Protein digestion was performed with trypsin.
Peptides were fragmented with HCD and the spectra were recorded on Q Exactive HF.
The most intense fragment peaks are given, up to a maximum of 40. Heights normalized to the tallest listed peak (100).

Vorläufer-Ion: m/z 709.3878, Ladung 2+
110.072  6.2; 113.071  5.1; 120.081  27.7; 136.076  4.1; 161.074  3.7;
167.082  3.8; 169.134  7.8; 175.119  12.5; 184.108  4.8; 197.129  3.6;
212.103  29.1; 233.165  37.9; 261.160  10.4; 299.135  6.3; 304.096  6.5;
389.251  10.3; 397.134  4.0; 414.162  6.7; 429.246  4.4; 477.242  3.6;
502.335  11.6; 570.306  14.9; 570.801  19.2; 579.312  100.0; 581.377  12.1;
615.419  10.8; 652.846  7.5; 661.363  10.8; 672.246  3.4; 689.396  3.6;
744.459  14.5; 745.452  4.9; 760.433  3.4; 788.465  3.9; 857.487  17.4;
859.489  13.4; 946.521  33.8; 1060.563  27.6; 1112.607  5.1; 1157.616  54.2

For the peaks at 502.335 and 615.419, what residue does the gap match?
The gap equals 113.084 and corresponds to leucine or isoleucine (L/I), which has a residue mass of 113.084.

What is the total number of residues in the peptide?
Residue count: 12.

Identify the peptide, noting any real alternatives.
LFPNSDELLTIR
Confidence: 99%

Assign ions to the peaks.
175.119,y1 +R
389.251,y3 +TI
502.335,y4 +L
615.419,y5 +L
744.459,y6 +E
859.489,y7 +D
946.521,y8 +S
1060.563,y9 +N
1157.616,y10 +P
579.312,y10²⁺
652.846,y11²⁺ +F
261.160,b2 +LF
570.306,y10-H2O²⁺
570.801,y10-NH3²⁺
233.165,a2
184.108,internal PN-CO
212.103,internal PN
299.135,internal PNS
414.162,internal PNSD
120.081,immonium F

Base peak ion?
m/z 579.312 represents y10²⁺, namely the last 10 residues (PNSDELLTIR), charge 2+.

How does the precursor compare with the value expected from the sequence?
-0.2 ppm, based on a calculated m/z of 709.3879.

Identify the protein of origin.
Slr0907 protein (slr0907, Q55374), residues 53 to 64.